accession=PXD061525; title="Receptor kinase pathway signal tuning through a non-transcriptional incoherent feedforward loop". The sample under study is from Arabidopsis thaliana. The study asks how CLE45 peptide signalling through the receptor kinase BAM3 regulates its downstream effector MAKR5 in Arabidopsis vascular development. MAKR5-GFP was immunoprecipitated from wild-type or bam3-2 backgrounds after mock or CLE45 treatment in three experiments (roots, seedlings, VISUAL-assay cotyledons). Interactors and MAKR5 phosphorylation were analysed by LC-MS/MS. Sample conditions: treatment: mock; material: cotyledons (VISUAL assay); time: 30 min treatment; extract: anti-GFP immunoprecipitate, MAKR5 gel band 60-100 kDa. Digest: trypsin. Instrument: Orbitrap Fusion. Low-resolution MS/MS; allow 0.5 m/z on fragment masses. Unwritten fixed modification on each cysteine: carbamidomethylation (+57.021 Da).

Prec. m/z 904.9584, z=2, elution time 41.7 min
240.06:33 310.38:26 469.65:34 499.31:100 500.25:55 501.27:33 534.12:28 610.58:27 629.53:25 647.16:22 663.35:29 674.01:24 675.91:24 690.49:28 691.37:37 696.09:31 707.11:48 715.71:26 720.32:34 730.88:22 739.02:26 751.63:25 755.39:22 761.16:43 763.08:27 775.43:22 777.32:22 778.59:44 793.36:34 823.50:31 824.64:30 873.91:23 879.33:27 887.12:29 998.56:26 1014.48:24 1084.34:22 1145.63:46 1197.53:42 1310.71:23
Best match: YPSSNDFGSEIIPAAIK (90%)
PTMs: none | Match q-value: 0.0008 | Observed mass: 1807.902 Da
Assigned peaks: 499.31 = y5, 647.16 = b6-NH3, 793.36 = b7-H2O, 823.50 = y16^2, 998.56 = y10, 1084.34 = b10, 1145.63 = y11, 1197.53 = b11, 1310.71 = b12